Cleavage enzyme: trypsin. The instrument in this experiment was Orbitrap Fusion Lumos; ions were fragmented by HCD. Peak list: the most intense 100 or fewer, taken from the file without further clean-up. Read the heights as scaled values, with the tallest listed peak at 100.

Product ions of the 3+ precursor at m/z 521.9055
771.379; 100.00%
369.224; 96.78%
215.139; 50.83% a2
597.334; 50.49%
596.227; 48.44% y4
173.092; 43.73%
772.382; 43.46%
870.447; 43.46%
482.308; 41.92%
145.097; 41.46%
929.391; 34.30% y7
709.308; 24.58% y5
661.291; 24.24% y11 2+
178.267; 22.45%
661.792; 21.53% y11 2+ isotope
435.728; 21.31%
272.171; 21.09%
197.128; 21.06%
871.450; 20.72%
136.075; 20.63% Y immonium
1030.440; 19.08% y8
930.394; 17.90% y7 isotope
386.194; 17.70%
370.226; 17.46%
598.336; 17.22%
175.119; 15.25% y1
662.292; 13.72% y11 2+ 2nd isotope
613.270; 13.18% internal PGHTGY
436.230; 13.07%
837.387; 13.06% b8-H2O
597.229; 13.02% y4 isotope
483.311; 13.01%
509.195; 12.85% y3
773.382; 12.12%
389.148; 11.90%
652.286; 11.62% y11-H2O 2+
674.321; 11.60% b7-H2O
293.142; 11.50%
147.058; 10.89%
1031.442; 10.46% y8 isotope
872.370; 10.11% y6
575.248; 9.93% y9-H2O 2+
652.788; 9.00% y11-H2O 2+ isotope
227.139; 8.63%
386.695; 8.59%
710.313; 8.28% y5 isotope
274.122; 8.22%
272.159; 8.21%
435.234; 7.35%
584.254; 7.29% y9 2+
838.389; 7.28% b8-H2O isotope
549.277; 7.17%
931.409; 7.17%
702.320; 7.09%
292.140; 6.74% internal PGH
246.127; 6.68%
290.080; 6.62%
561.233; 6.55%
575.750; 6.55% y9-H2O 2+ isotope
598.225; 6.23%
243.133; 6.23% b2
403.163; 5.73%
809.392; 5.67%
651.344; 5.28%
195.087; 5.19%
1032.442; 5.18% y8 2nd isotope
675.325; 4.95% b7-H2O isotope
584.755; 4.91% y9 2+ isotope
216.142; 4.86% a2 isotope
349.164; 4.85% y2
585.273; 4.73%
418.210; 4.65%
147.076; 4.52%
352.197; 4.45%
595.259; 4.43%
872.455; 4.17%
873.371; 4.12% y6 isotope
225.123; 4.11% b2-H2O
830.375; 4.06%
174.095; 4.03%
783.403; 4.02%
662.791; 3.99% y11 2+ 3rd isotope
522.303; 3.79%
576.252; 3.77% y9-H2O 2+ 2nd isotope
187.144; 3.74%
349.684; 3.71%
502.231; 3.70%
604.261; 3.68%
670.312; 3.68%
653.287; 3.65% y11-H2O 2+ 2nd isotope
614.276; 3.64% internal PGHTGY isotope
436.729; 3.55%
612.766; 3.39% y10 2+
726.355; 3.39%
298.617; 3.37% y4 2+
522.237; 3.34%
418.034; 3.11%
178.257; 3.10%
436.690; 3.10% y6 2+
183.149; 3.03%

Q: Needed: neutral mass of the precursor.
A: Mass (neutral) 1562.695 Da, computed as (m/z − 1.00728) × 3.

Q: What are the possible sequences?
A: ELPGHTGYLSC[+57.0215]C[+71.0371]R - 0.90

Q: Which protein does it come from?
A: G protein subunit beta 2 (GNB2, A0A2I3MJ20, Papio anubis), residues 138 to 150; it is shared, with other genes numbering 1.

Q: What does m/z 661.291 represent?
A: The peak at m/z 661.291 is y11 2+: the last 11 residues (PGHTGYLSCCR), charge 2+.

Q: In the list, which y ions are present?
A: y1, y2, y3, y4, y5, y6, y7, y8, y9, y10 and y11.

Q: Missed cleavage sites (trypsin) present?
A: Missed sites: 0.